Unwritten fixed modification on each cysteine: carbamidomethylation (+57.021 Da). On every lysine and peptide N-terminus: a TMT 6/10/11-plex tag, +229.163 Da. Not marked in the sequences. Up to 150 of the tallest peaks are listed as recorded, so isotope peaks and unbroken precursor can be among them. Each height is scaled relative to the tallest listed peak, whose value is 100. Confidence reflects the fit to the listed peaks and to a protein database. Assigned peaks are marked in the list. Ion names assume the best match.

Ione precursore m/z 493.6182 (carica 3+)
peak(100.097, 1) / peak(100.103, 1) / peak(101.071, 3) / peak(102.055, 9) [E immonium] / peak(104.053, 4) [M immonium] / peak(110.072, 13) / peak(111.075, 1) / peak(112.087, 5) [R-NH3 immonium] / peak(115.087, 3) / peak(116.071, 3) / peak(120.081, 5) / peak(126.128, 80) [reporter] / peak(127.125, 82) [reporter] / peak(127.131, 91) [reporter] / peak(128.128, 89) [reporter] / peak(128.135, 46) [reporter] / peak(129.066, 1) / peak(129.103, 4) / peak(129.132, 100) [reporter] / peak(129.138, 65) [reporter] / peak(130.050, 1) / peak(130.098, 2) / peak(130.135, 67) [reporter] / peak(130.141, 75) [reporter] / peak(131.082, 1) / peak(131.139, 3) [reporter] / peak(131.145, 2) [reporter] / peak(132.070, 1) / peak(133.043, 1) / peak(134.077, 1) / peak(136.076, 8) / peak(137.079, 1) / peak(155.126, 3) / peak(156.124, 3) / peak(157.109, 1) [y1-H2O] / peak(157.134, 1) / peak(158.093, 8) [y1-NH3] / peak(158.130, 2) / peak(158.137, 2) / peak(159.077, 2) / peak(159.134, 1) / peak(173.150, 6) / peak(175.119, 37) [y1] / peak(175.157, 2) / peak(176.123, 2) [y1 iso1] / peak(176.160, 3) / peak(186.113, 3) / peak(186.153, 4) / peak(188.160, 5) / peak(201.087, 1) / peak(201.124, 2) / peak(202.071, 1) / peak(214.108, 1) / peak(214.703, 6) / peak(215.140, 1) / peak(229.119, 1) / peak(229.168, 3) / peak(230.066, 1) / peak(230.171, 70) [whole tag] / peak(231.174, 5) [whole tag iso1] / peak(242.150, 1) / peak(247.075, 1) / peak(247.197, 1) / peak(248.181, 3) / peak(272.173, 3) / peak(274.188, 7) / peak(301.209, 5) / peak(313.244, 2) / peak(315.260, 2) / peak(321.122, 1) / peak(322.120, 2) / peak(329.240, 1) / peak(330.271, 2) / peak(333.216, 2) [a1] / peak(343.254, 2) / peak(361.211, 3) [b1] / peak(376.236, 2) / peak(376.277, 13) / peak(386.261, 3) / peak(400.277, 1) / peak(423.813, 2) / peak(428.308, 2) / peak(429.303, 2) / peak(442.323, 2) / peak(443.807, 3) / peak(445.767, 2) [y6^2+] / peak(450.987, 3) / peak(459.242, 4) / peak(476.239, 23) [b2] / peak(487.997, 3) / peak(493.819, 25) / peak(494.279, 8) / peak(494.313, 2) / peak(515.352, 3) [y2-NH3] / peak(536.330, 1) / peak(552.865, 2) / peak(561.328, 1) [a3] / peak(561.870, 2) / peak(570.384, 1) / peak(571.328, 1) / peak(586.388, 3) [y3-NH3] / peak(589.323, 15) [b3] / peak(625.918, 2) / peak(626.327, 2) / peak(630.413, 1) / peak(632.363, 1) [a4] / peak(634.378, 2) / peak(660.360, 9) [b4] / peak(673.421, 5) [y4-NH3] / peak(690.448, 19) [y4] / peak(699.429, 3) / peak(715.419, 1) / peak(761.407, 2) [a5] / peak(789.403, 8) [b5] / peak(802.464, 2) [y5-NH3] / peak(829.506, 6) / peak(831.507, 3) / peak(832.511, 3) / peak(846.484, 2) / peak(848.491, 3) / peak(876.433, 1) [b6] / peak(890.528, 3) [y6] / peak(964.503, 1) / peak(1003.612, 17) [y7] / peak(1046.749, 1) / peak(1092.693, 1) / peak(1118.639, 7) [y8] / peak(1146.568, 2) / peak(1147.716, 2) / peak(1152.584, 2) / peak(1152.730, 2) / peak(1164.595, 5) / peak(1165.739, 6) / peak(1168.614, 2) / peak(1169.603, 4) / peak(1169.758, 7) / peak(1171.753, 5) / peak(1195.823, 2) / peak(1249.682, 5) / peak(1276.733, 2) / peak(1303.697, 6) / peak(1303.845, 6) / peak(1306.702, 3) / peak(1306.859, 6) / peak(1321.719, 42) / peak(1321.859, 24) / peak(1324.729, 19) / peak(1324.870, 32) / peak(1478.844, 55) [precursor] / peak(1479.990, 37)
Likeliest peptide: MDLAESAKR (almost certain, 99%)
Calculated mass: 1477.8328 Da
Bond coverage: 7 of 8
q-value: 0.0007
Organism: Homo sapiens
Neutral mass: 1477.833 Da
Order not shown by the fragments: A7-K8

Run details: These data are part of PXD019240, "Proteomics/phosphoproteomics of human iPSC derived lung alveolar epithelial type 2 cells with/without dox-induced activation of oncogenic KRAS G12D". The material is from Homo sapiens. The sample: strain: iPSC line with NKX2-1 GFP and SFTPC tdTomato reporters; material: iPSC-derived alveolar epithelial type 2 cells; genotype: doxycycline-inducible KRAS G12D in AAVS1; extract: whole proteome; tmt mix: doxycycline vs vehicle. Digestion enzyme: trypsin. Tandem mass spectra were obtained on Q Exactive HF-X. Fragment peaks have been charge-reduced to 1+ wherever their charge could be determined.